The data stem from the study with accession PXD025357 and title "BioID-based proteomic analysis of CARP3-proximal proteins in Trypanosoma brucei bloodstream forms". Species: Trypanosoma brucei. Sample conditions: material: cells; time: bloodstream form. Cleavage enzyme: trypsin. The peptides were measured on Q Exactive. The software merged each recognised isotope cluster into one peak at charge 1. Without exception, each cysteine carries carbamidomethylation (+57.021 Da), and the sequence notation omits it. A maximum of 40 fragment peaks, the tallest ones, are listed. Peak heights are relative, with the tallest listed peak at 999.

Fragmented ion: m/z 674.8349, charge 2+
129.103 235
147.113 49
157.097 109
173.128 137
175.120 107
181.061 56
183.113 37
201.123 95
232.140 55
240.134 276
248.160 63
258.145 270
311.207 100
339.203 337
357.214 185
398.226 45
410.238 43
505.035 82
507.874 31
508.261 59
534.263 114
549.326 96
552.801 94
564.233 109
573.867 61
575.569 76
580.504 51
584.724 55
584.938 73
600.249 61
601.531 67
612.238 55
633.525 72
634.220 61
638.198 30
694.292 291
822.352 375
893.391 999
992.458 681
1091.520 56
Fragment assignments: y1 +R 175.120; y2 +G 232.140; y5 +SSQ 534.263; y6 +C 694.292; y7 +Q 822.352; y8 +A 893.391; y9 +V 992.458; y10 +V 1091.520; b2 +GV 157.097; b3 +T 258.145; b4 +V 357.214; b3-H2O 240.134; b4-H2O 339.203; a2 129.103; int. VT-CO 173.128; int. VT-H2O 183.113; int. VT 201.123
What it could be:
  GVTVVAQCSSQGR - 0.99
Error: -0.9 ppm; Cleavages seen: 9 of 12; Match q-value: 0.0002; From protein: Carbamoyl phosphate synthase arginine-specific large chain (Tb05.6E7.720, Q57U86); Organism: Trypanosoma brucei; Residues whose order the peaks leave open: G1-V2, S9-Q11